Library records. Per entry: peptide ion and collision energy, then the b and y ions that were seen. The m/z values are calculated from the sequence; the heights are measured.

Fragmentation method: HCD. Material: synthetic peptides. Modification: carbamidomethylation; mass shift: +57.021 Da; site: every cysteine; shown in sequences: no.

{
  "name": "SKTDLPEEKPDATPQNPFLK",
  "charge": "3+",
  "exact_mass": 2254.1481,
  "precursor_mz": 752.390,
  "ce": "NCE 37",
  "mass": [147.113,216.134,260.197,317.182,407.265,422.240,432.209,504.318,545.293,614.322,618.361,656.325,678.370,706.849,742.891,746.420,755.375,771.388,807.412,819.404,843.472,855.938,876.426,900.431,912.481,944.520,969.994,1015.557,1020.518,1028.526,1130.584,1227.637,1311.643,1355.732,1412.690,1484.774,1613.817,1710.870],
  "int": [0.26,1.00,0.36,0.21,0.10,0.11,0.31,0.90,0.30,0.06,0.25,0.02,0.05,0.02,0.03,0.06,0.01,0.04,0.02,0.03,0.86,0.18,0.03,0.06,0.04,0.13,0.01,0.20,0.03,0.03,0.09,0.66,0.01,0.05,0.02,0.02,0.01,0.02],
  "assignment": ["y(1)","b(2)","y(2)","b(3)","y(3)","y(7)++","b(4)","y(4)","b(5)","y(11)++","y(5)","b(12)++","y(12)++","b(13)++","y(13)++","y(6)","b(14)++","b(7)","y(14)++","b(15)++","y(7)","y(15)++","b(16)++","b(8)","y(16)++","y(8)","y(17)++","y(9)","y(18)++","b(9)","y(10)","y(11)","b(12)","y(12)","b(13)","y(13)","y(14)","y(15)"]
}

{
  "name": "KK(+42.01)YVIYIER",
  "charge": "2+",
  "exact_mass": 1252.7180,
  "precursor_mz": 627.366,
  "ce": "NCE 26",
  "mass": [175.119,299.208,304.162,417.246,462.271,561.340,563.319,580.309,674.424,693.393,792.461,837.487,950.571,955.525,1079.614,1125.630],
  "int": [0.10,0.32,0.04,0.05,0.08,0.08,0.13,0.17,0.07,0.24,0.31,0.04,0.03,1.00,0.05,0.61],
  "assignment": ["y(1)","b(2)","y(2)","y(3)","b(3)","b(4)","y(8)++","y(4)","b(5)","y(5)","y(6)","b(6)","b(7)","y(7)","b(8)","y(8)"]
}

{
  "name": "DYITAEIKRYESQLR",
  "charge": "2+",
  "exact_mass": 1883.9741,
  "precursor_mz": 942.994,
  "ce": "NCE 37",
  "mass": [175.119,279.098,288.203,392.182,416.262,493.229,503.294,540.301,564.266,596.844,632.336,693.309,696.883,747.407,795.400,803.949,885.481,934.488,1382.695],
  "int": [0.93,1.00,0.11,0.29,0.04,0.18,0.46,0.07,0.07,0.32,0.11,0.07,0.11,0.11,0.39,0.07,0.93,0.75,0.04],
  "assignment": ["y(1)","b(2)","y(2)","b(3)","y(3)","b(4)","y(4)","y(8)++","b(5)","y(9)++","y(5)","b(6)","y(11)++","y(12)++","y(6)","y(13)++","y(14)++","b(8)","b(11)"]
}

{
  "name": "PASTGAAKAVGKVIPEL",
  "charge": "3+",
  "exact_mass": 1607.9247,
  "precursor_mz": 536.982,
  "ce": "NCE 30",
  "mass": [132.102,169.097,256.129,261.145,342.687,357.177,358.197,378.206,414.198,427.740,471.281,485.235,520.298,527.337,569.833,626.375,626.885,674.901,677.409,684.367,720.925,739.422,755.466,756.443,854.535,925.572,1053.667],
  "int": [0.27,0.32,0.10,0.05,0.02,0.04,1.00,0.12,0.02,0.04,0.08,0.09,0.08,0.03,0.26,0.27,0.22,0.02,0.03,0.05,0.17,0.08,0.10,0.19,0.08,0.06,0.01],
  "assignment": ["y(1)","b(2)","b(3)","y(2)","b(8)++","b(4)","y(3)","b(9)++","b(5)","b(10)++","y(4)","b(6)","b(12)++","y(10)++","b(13)++","b(14)++","y(13)++","b(15)++","y(14)++","b(8)","y(15)++","b(16)++","y(7)","y(16)++","y(8)","y(9)","y(10)"]
}

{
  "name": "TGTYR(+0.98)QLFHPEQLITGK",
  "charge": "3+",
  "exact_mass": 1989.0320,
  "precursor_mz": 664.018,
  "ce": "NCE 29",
  "mass": [147.113,159.076,204.134,260.124,305.182,418.266,423.187,443.256,511.785,531.350,580.273,585.319,641.861,659.409,705.891,730.352,784.433,788.451,865.965,885.504,916.489,944.999,1022.563,1169.631,1282.715,1410.774],
  "int": [0.13,0.47,0.31,0.38,0.51,0.10,0.08,0.51,0.28,0.07,0.01,0.24,0.32,0.09,0.91,0.03,0.32,0.08,0.25,1.00,0.11,0.06,0.18,0.09,0.05,0.04],
  "assignment": ["y(1)","b(2)","y(2)","b(3)","y(3)","y(4)","b(4)","y(8)++","y(9)++","y(5)","b(5)","y(10)++","y(11)++","y(6)","y(12)++","b(12)++","y(13)++","y(7)","y(14)++","y(8)","y(15)++","y(16)++","y(9)","y(10)","y(11)","y(12)"]
}

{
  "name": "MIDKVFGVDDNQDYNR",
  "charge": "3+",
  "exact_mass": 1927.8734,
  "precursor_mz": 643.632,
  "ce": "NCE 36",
  "mass": [175.119,245.132,289.162,360.159,452.225,488.254,567.252,587.322,695.311,734.391,791.412,809.354,924.381,1039.408,1195.497,1342.566],
  "int": [0.59,0.19,0.35,0.18,1.00,0.05,0.93,0.31,0.36,0.07,0.18,0.41,0.24,0.35,0.19,0.09],
  "assignment": ["y(1)","b(2)","y(2)","b(3)","y(3)","b(4)","y(4)","b(5)","y(5)","b(6)","b(7)","y(6)","y(7)","y(8)","y(10)","y(11)"]
}

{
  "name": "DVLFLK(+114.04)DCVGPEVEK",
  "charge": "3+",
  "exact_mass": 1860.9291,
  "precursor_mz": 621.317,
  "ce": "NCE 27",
  "mass": [147.113,215.103,276.155,301.163,328.187,329.674,375.224,379.208,459.223,475.255,516.737,553.271,588.339,601.319,637.806,658.341,694.348,757.409,767.882,824.424,830.477,917.440,945.504,1032.467,1105.535,1274.604,1387.689],
  "int": [0.08,0.87,0.15,0.04,0.42,0.06,0.10,0.02,0.02,0.14,0.02,0.01,0.04,0.28,0.60,1.00,0.84,0.24,0.82,0.80,0.02,0.15,0.02,0.37,0.02,0.11,0.04],
  "assignment": ["y(1)","b(2)","y(2)","y(5)++","b(3)","y(6)++","y(3)","y(7)++","y(8)++","b(4)","y(9)++","b(8)++","b(5)","y(5)","y(10)++","y(6)","y(11)++","y(7)","y(12)++","y(13)++","b(6)","y(8)","b(7)","y(9)","b(8)","y(10)","y(11)"]
}

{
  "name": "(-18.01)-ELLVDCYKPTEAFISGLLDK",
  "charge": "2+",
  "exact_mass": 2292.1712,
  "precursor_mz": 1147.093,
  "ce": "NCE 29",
  "mass": [147.113,262.140,338.207,375.224,437.276,488.308,545.329,552.303,632.361,701.340,709.898,712.333,745.445,774.874,871.445,892.514,928.959,963.551,978.493,1035.035,1290.694,1330.635,1401.672,1418.789,1581.852,1805.878,1856.910],
  "int": [0.22,0.21,0.22,0.24,0.32,0.06,0.21,0.08,0.41,0.11,0.14,0.11,0.13,0.07,0.89,0.09,0.86,0.11,0.20,0.12,1.00,0.08,0.14,0.19,0.15,0.08,0.11],
  "assignment": ["y(1)","y(2)","b(3)","y(3)","b(4)","y(4)","y(5)","b(5)","y(6)","b(12)++","y(13)++","b(6)","y(7)","b(13)++","y(15)++","y(8)","y(16)++","y(9)","y(17)++","y(18)++","y(12)","b(11)","b(12)","y(13)","y(14)","b(16)","y(16)"]
}

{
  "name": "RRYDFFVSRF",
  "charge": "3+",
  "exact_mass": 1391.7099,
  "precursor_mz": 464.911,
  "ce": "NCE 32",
  "mass": [157.108,166.086,296.154,313.210,369.688,409.219,443.222,492.756,508.288,536.272,655.356,802.425],
  "int": [0.03,0.16,1.00,0.02,0.03,0.12,0.07,0.06,0.24,0.04,0.23,0.26],
  "assignment": ["b(2)++","y(1)","b(4)++","b(2)","b(5)++","y(3)","b(6)++","b(7)++","y(4)","b(8)++","y(5)","y(6)"]
}

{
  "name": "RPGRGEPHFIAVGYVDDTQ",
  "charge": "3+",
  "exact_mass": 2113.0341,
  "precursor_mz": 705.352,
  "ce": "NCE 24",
  "mass": [147.076,248.124,254.161,327.178,363.151,444.233,478.178,517.768,574.310,577.246,609.828,653.348,659.362,687.873,769.405,797.331,818.939,876.452,896.400,930.947,933.966,967.437,984.490,1080.521],
  "int": [1.00,0.53,0.05,0.08,0.06,0.06,0.09,0.11,0.26,0.08,0.23,0.03,0.52,0.28,0.60,0.07,0.65,0.47,0.03,0.02,0.93,0.03,0.71,0.02],
  "assignment": ["y(1)","y(2)","b(2)","b(6)++","y(3)","b(8)++","y(4)","b(9)++","b(10)++","y(5)","b(11)++","b(6)","b(12)++","b(13)++","b(14)++","y(7)","b(15)++","b(16)++","y(8)","y(17)++","b(17)++","y(9)","b(18)++","y(10)"]
}